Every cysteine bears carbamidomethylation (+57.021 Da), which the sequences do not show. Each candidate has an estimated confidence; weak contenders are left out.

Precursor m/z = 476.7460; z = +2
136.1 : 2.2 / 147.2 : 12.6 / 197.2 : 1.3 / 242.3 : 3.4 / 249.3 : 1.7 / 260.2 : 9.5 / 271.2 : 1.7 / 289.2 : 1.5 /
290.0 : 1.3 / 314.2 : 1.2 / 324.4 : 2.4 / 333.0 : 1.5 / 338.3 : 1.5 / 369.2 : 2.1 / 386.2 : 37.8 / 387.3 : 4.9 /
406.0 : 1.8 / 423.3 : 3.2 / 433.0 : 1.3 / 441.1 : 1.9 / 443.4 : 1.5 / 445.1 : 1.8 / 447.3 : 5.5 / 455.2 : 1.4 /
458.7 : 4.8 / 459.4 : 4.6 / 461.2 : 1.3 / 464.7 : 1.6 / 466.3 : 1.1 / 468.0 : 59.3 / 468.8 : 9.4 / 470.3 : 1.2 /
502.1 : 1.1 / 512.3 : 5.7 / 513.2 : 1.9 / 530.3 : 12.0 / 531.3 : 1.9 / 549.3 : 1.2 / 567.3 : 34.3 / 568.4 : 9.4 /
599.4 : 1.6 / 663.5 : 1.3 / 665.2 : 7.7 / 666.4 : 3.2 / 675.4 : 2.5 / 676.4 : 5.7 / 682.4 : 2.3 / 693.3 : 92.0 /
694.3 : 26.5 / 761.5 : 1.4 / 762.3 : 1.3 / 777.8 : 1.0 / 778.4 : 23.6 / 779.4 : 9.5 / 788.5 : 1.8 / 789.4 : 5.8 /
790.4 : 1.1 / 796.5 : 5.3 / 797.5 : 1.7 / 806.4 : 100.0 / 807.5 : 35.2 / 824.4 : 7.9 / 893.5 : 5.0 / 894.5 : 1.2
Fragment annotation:
  147.2 y1 +K
  260.2 y2 +I
  423.3 y3 +Y
  567.3 y5 +GS
  682.4 y6 +D
  796.5 y7 +N
  386.2 b3 +RND
  530.3 b5 +GS
  693.3 b6 +Y
  806.4 b7 +I
  242.3 y2-H2O
  369.2 b3-NH3
  512.3 b5-H2O
  675.4 b6-H2O
  676.4 b6-NH3
  789.4 b7-NH3
  778.4 y7-H2O or a7
  468.0 precursor-H2O(2+)
  136.1 Y immonium
  387.3 b3 iso1
  531.3 b5 iso1
  568.4 y5 iso1
  694.3 b6 iso1
  790.4 b7-NH3 iso1
  797.5 y7 iso1
  807.5 b7 iso1
Likeliest peptide: RNDGSYIK, probability 99%
PTMs: none
Molecular formula: C40H65N13O14
Theoretical neutral mass: 951.4774 Da
Share of listed intensity explained: 83%
Backbone bonds with an ion: 6 of 7
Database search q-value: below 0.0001
Protein match: Large ribosomal subunit protein uL14 (rplN, A6QJ82)
Species: Staphylococcus aureus
Neutral mass: 951.477 Da

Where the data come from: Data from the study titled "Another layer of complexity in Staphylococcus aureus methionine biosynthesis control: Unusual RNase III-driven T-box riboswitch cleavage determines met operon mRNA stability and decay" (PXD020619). Taxon: Staphylococcus aureus subsp. aureus str. Newman. Experimental condition: strain: Newman; material: cells; medium: chemically defined medium without methionine; treatment: methionine addition after methionine deprivation; dose: 10 mM methionine; time: 240 min after methionine addition; method: Orbitrap Elite, label-free. The protein sample was treated with trypsin for digestion. Fragmentation was carried out by CID. Expect fragment mass errors of up to 0.5 m/z.